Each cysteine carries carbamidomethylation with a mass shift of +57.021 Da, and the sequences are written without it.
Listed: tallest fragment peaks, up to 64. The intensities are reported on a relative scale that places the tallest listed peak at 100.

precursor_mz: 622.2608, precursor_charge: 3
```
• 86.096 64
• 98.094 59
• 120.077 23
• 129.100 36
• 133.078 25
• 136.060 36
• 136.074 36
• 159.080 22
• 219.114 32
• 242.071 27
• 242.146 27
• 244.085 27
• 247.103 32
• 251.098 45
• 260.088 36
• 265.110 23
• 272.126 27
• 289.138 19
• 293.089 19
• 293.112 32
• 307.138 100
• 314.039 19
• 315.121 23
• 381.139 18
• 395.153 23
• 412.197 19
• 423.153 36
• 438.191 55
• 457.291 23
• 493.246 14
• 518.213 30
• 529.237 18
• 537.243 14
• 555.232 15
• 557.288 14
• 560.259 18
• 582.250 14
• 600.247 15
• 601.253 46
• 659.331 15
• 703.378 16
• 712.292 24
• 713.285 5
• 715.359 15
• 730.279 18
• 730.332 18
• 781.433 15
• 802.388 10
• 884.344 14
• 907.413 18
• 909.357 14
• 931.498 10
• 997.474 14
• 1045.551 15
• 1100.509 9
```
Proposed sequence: GSDYIGDQDAIEYMCK
Est. probability: 0.90
Other possibilities: n/a
Modified residues: only the fixed ones
Calculated mass: 1863.7655 Da
Explained intensity: 31%
Bond coverage: 6 of 15
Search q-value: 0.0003
From protein: Succinate dehydrogenase flavoprotein subunit (sdhA, P0AC43)
Protein's organism: Escherichia coli
Ion assignments:
| m/z | ion |
|---|---|
| 307.14 | y(2) |
| 438.19 | y(3) |
| 601.25 | y(4) |
| 730.28 | y(5) |
| 260.09 | b(3) |
| 423.15 | b(4) |
| 712.29 | y(5)-H2O |
| 537.24 | internal-IEYM |
| 86.10 | imm. L/I |
| 136.07 | imm. Y |

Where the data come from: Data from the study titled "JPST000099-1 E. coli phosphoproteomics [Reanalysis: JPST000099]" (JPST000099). Biological source: Escherichia coli. The sample was digested using trypsin. Note that the instrument was TripleTOF 5600.